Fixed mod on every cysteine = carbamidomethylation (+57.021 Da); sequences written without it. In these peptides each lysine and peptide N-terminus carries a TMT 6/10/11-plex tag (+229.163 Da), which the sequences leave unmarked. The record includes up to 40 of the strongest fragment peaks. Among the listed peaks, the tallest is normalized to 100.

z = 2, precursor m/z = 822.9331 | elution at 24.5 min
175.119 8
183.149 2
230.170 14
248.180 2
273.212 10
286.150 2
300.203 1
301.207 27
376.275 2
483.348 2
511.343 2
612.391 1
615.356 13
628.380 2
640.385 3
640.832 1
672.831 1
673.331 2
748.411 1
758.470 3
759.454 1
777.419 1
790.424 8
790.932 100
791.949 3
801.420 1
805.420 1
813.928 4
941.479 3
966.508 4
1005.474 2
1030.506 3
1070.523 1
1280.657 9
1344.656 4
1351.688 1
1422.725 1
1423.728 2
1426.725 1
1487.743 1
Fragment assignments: 790.932 is parent-CH4SO++ | 301.207 is b1 | 230.170 is cleaved tag | 615.356 is y5 | 273.212 is a1 | 1280.657 is y12-CH4SO | 175.119 is y1 | 1344.656 is y12 | 966.508 is b8-CH4SO | 813.928 is parent-H2O++ | 640.385 is b4 | 941.479 is y9-CH4SO | 1030.506 is b8 | 483.348 is a3 | 511.343 is b3 | 1005.474 is y9 | 286.150 is y2-NH3 | 673.331 is y12++ iso1 | 672.831 is y12++ | 801.420 is y7 | 1070.523 is y10-CH4SO | 640.832 is y12-CH4SO++ | 612.391 is a4
Peptide call: APIEGM[Oxidation]ADQLAQR (0.99)
Mods: oxidation on M6
Calculated mass: 1643.8504 Da
Error: +0.8 ppm
Bonds covered: 6 of 12
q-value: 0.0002
Observed mass: 1643.852 Da

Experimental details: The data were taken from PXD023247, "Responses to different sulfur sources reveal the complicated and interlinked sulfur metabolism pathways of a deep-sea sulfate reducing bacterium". Sample organism: Oceanidesulfovibrio marinus. Recorded for this sample: run type: fraction series; strain: CS1; material: cells. Cleaved with trypsin. Spectra were recorded on Q Exactive Plus using HCD fragmentation.